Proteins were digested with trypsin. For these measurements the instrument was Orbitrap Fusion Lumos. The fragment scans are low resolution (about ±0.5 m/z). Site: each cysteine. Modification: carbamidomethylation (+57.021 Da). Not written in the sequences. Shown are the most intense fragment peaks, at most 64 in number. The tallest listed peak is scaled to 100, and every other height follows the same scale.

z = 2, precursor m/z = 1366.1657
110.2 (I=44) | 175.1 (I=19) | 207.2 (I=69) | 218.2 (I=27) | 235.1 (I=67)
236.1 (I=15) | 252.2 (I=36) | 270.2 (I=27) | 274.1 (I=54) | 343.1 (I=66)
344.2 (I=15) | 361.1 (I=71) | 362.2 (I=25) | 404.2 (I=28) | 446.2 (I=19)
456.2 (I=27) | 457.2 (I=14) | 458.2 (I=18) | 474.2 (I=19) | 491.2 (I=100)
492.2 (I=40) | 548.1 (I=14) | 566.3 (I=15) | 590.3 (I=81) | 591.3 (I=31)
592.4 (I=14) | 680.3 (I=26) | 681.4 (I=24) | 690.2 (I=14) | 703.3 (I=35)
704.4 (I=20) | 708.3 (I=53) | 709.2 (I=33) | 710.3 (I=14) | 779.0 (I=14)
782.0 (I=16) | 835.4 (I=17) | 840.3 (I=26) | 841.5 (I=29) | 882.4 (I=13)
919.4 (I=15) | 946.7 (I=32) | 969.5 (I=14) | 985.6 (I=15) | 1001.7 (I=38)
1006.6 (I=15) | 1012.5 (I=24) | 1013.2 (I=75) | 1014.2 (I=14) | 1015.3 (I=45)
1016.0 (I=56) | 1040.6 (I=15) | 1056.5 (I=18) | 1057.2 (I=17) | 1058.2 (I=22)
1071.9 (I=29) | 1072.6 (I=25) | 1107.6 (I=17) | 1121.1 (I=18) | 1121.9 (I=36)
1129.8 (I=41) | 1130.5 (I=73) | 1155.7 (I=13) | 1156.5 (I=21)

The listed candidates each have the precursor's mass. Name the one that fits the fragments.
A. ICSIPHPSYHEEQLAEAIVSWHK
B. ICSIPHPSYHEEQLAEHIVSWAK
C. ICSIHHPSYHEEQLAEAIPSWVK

(B)
Matched b and y ions: 11 for A, 19 for B and 7 for C.

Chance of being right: 0.99
Peak annotations: 491.2: y4, 590.3: y5, 361.1: b3, 343.1: b3-H2O, 274.1: b2, 708.3: b6, 1129.8: y19++, 492.2: y4 isotope, 703.3: y6, 591.3: y5 isotope, 404.2: y3, 456.2: b4-H2O, 218.2: y2, 840.3: y7, 680.3: a6, 362.2: b3 isotope, 1012.5: y17++, 704.4: y6 isotope, 474.2: b4, 446.2: a4, 1040.6: y9, 690.2: b6-H2O, 969.5: y8